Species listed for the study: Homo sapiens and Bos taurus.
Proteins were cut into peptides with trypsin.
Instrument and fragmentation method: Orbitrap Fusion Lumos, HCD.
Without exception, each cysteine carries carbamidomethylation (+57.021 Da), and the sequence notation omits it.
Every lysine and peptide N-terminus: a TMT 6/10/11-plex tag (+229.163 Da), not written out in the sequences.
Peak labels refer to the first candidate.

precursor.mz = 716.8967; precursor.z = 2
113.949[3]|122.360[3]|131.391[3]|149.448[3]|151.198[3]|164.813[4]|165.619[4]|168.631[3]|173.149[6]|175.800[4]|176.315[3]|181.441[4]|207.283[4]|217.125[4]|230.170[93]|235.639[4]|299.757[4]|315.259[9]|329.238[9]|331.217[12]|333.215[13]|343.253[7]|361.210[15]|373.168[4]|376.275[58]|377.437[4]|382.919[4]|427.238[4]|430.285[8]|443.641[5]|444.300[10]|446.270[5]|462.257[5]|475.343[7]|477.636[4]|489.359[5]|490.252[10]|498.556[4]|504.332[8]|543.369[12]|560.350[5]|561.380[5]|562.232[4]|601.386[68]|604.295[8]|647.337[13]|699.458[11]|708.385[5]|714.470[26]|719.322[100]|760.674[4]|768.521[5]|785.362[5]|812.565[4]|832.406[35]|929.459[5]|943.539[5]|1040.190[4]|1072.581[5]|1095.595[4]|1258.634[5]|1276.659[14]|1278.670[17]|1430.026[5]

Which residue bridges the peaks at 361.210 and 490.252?
The distance between the peaks is 129.042, which fits the residue mass of glutamate (E), 129.043.

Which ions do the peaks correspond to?
y1 at 376.275, y2 at 504.332, y3 at 601.386, y4 at 714.470, y6 at 943.539, y7 at 1072.581, b1 at 361.210, b2 at 490.252, b3 at 604.295, b4 at 719.322, b5 at 832.406, b6 at 929.459, a1 at 333.215, a2 at 462.257, precursor-NH3++ at 708.385, whole tag at 230.170

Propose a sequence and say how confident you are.
MENDLPQK
Reliability: near certain, 99%

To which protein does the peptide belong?
Lymphocyte function-associated antigen 3 (CD58, P19256, Homo sapiens), residues 177 to 184.

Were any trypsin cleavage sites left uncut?
It has none.

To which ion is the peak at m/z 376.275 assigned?
m/z 376.275 is due to y1, that is, the last residue (K), charge 1+.